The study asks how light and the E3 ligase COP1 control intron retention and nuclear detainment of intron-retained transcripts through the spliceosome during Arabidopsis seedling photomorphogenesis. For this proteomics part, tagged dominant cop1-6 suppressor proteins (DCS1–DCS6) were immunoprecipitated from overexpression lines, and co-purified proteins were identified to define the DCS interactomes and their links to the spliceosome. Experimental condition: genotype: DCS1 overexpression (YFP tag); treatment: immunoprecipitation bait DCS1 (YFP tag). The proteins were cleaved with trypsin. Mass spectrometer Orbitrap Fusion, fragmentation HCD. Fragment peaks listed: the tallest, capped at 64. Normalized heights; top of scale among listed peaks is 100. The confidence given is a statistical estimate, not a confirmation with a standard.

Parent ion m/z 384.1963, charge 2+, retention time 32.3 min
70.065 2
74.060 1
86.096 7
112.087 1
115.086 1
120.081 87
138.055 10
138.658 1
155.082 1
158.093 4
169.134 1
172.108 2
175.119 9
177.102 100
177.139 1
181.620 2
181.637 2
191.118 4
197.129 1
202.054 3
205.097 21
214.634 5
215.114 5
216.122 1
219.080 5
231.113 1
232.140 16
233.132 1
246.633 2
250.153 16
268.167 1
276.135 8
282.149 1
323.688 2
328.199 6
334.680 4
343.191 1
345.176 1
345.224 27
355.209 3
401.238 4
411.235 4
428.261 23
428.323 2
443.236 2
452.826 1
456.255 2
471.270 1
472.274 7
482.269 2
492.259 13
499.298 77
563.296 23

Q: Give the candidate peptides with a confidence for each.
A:
#1 GFAM[Oxidation]IGR | near certain, 99%

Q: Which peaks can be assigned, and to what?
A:
- imm(L/I), 86.096
- imm(R-NH3), 112.087
- imm(F), 120.081
- y(1)-NH3, 158.093
- y(1), 175.119
- a(2), 177.102
- b(2), 205.097
- y(4)-CH4SO(2+), 214.634
- y(2)-NH3, 215.114
- internal AM[Oxidation], 219.080
- y(2), 232.140
- y(4)(2+), 246.633
- y(5)-CH4SO(2+), 250.153
- b(3), 276.135
- y(5)(2+), 282.149
- y(3)-NH3, 328.199
- y(3), 345.224
- y(4)-CH4SO, 428.261
- y(4), 492.259
- y(5)-CH4SO, 499.298
- y(5), 563.296

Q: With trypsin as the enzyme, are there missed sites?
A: Missed cleavages: none.

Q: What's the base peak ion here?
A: The peak at m/z 177.102 is the ion a(2), which here means the first 2 residues (GF), charge 1+, minus CO.